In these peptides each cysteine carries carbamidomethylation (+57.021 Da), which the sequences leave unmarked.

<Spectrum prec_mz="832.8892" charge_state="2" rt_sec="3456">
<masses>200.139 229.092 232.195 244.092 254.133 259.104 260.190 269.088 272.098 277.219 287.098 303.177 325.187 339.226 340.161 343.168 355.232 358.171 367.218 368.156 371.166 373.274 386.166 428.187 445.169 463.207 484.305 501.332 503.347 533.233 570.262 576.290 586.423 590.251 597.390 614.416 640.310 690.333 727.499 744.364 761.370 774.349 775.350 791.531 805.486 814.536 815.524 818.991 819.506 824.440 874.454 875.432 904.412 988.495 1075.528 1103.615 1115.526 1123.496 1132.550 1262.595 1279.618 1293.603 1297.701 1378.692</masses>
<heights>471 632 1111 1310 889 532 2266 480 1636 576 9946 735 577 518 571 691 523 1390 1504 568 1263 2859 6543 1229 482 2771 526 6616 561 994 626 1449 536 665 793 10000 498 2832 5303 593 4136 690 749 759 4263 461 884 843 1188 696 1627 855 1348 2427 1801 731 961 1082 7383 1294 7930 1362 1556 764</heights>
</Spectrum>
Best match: (+43.01)-DQVFGSNLANLCQR, very high
Precursor error: -5.9 ppm | Matched intensity: 49% | Protein match: Rho GTPase-activating protein 12 (ARHGAP12, Q8IWW6) | Protein positions: 651-664 | Species: Homo sapiens | Precursor neutral mass: 1663.764 Da
Marked peaks: 303.177 -> y2 | 463.207 -> y3 | 576.290 -> y4 | 690.333 -> y5 | 761.370 -> y6 | 874.454 -> y7 | 988.495 -> y8 | 1075.528 -> y9 | 1132.550 -> y10 | 1279.618 -> y11 | 640.310 -> y11 2+ | 1378.692 -> y12 | 287.098 -> b2 | 386.166 -> b3 | 533.233 -> b4 | 590.251 -> b5 | 904.412 -> b8 | 1115.526 -> y10-NH3 | 1262.595 -> y11-NH3 | 269.088 -> b2-H2O | 368.156 -> b3-H2O | 259.104 -> a2 | 358.171 -> a3

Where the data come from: The analysed material came from Homo sapiens. Sample details: strain: BT-474; material: cultured breast cancer cells; extract: full proteome, hydrophilic strong anion exchange fractionation; fraction: 5. The peptides result from digestion with trypsin. Fragmentation: HCD.